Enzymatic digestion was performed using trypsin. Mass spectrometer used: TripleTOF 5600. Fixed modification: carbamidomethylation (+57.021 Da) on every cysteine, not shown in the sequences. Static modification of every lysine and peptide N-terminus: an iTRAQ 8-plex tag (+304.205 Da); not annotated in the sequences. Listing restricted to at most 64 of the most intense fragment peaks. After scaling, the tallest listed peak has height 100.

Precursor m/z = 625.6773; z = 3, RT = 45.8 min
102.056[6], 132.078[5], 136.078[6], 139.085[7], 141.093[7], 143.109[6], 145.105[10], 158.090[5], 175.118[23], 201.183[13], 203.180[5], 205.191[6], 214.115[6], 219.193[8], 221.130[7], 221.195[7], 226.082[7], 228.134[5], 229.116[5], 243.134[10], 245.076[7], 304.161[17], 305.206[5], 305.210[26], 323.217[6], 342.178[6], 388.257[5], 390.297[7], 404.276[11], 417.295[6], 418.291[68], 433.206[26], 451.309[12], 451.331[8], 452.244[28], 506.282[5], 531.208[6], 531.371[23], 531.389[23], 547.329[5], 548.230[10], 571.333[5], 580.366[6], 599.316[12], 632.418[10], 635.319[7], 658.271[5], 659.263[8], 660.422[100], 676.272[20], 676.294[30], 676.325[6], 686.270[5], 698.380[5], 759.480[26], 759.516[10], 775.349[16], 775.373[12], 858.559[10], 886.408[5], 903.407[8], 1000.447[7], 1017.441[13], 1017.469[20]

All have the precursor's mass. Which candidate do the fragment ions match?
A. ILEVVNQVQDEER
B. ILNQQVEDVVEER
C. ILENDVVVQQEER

Option A, ILEVVNQVQDEER.

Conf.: firm
Peak assignments: 102.056: imm. E; 158.090: y1-NH3; 175.118: y1; 228.134: internal QV; 229.116: internal EV; 243.134: internal LE; 245.076: internal DE; 304.161: y2; 305.210: tag ion; 342.178: internal VNQ; 390.297: a1; 418.291: b1; 433.206: y3; 531.208: y4-NH3; 531.389: b2; 548.230: y4; 632.418: a3; 658.271: y5-H2O; 659.263: y5-NH3; 660.422: b3; 676.294: y5; 759.480: b4; 775.349: y6; 858.559: b5; 886.408: y7-NH3; 903.407: y7; 1000.447: y8-NH3; 1017.469: y8